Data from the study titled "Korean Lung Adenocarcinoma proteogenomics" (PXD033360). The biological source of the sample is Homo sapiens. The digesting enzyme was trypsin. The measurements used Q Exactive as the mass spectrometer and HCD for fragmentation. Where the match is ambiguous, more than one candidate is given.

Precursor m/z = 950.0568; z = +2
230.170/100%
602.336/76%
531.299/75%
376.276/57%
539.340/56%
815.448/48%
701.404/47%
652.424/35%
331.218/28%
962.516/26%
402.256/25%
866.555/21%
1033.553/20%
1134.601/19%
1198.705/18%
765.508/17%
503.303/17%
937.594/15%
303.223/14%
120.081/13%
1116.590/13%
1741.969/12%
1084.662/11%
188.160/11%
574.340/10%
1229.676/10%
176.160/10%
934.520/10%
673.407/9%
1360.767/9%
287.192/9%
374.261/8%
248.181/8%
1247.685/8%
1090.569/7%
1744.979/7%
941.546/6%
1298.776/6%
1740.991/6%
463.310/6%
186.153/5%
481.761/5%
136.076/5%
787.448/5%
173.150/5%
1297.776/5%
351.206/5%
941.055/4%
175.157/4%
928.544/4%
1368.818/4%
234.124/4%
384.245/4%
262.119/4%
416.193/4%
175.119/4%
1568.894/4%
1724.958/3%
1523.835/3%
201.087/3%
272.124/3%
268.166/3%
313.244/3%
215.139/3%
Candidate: [TMT6plex]-TAEAVNFATLLYK[TMT6plex] [secure]
Mods: a TMT 6/10/11-plex tag on the N-terminus and a TMT 6/10/11-plex tag on K13
Precursor error: +3.8 ppm
Backbone bonds with an ion: 12 of 12
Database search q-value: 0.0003
Protein match: Ankyrin-1 (ANK1, P16157)
Location: 1219-1231
Neutral mass: 1898.099 Da
Explained peaks:
ion	m/z
imm. F	120.081
imm. Y	136.076
internal AE	201.087
internal TL	215.139
whole tag	230.170
internal NF-CO	234.124
internal NF	262.119
internal AEA	272.124
a1	303.223
b1	331.218
a2	374.261
y1	376.276
b2-H2O	384.245
b2	402.256
a3	503.303
b3	531.299
y2	539.340
a4	574.340
b4	602.336
y3	652.424
a5	673.407
b5	701.404
y4	765.508
a6	787.448
b6	815.448
y5	866.555
a7	934.520
y6	937.594
precursor-H2O(2+)	941.055
precursor-NH3(2+)	941.546
b7	962.516
b8	1033.553
y7	1084.662
b9-H2O	1116.590
b9	1134.601
y8	1198.705
b10-H2O	1229.676
b10	1247.685
y9	1297.776
y9 M+1	1298.776
b11	1360.767
y10	1368.818
b12	1523.835
y12	1568.894